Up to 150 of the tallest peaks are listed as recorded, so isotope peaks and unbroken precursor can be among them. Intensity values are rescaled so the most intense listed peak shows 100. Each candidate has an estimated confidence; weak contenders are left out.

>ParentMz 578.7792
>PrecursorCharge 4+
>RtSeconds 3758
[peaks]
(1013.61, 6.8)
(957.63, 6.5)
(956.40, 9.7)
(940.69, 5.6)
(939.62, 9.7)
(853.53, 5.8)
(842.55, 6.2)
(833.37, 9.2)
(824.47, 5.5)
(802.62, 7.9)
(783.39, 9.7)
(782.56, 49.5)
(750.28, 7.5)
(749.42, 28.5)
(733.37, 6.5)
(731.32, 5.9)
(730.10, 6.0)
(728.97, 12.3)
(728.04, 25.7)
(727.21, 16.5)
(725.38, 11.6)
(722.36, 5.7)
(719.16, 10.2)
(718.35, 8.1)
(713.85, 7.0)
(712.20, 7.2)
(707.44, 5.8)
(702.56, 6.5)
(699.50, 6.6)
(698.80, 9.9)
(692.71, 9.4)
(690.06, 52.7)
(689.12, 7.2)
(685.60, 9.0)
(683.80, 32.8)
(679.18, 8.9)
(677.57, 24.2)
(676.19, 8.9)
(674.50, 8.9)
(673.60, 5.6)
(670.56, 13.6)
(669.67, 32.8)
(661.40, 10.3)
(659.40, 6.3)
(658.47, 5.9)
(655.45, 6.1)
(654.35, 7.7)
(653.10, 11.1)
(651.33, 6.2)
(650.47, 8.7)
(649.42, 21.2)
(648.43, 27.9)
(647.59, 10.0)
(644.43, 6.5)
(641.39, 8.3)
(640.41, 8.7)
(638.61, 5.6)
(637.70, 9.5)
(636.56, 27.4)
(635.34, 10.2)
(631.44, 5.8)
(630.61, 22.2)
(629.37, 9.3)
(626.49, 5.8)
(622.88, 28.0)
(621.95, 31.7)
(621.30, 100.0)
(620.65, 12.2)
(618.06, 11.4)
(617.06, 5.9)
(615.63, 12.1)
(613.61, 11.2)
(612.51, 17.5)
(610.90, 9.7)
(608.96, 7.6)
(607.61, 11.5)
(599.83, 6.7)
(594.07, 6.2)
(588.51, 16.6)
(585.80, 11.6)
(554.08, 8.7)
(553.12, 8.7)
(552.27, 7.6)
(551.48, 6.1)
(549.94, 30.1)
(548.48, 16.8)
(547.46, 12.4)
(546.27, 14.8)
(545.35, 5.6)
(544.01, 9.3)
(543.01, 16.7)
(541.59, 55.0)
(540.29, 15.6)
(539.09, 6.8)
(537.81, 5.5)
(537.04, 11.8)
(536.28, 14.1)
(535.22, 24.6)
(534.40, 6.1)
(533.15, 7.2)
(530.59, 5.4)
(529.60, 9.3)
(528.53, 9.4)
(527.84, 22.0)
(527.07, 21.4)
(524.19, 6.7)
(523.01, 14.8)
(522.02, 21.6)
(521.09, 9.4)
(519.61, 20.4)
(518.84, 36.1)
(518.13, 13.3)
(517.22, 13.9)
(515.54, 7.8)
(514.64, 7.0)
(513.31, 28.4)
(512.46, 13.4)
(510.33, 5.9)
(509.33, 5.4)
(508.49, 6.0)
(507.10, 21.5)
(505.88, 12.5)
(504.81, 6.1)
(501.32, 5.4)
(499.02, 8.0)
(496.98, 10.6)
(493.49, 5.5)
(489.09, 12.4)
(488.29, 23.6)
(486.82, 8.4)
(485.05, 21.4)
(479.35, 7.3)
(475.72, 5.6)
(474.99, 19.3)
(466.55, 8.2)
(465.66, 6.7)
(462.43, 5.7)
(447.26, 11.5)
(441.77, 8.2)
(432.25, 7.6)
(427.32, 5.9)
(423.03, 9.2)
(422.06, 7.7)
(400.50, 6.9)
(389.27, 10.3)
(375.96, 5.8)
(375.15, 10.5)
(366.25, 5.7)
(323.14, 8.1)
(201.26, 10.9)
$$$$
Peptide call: DLC(cam)AKHGVEC(cam)APPQTC(cam)SRLL [confident]
Mods: carbamidomethylation on C3, carbamidomethylation on C10 and carbamidomethylation on C16 | Theoretical neutral mass: 2311.0871 Da | Explained intensity: 19% | Bonds covered: 10 of 19 | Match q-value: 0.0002 | Taxon: Schizosaccharomyces pombe | Residues the ladder does not order: D1-C3, A4-H6, G7-C10, S17-R18
Peak identities: a2 or y3^2 201.26; b3 389.27; y4 488.29; b10^2 585.80; b11^2 621.30; y5 648.43; b12^2 669.67; b18^3 690.06; b13^2 718.35; b6 725.38; y6 749.42; y6+i 750.28; b14^2 or b7 782.56

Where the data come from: Organism: Schizosaccharomyces pombe OY26. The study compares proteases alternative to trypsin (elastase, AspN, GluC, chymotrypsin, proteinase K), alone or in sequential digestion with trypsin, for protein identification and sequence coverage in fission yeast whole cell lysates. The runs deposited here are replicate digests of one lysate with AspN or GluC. Recorded for this sample: strain: oy26; material: whole cell lysate; extract: in-gel digest with AspN. The digest was prepared with Asp-N. The measurements used LTQ Orbitrap Elite as the mass spectrometer and CID for fragmentation. Fragment masses are of low resolution, good to about 0.5 m/z.